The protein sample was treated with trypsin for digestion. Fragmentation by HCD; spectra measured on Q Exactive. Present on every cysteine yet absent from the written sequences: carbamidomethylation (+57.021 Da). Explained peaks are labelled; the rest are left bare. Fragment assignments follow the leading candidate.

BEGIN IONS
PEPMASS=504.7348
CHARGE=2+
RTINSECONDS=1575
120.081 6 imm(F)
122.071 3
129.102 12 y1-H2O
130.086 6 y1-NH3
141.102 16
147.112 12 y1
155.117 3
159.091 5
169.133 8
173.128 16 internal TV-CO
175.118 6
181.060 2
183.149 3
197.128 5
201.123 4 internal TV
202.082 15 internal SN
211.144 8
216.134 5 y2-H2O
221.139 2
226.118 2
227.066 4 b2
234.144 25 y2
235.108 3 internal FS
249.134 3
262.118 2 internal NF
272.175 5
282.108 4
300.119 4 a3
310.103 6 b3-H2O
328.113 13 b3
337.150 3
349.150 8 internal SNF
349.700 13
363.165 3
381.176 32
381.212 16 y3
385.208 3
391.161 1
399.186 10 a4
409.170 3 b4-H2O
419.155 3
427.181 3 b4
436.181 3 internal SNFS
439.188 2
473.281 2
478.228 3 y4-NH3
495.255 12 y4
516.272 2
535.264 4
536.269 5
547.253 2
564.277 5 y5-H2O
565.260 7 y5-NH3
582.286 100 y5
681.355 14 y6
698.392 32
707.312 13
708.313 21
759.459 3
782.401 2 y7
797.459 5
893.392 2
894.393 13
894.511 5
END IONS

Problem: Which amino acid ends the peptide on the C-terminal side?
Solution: Lysine (K)

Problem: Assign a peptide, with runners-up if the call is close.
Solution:
1) [Gln->pyro-Glu]-QDTVSNFSK	99%
Apparently also in the isolation window: IPVPQQVAR [z=2] - y1 175.118, b2 211.144, y4 473.281, y6 698.392, y7 797.459, y8 894.511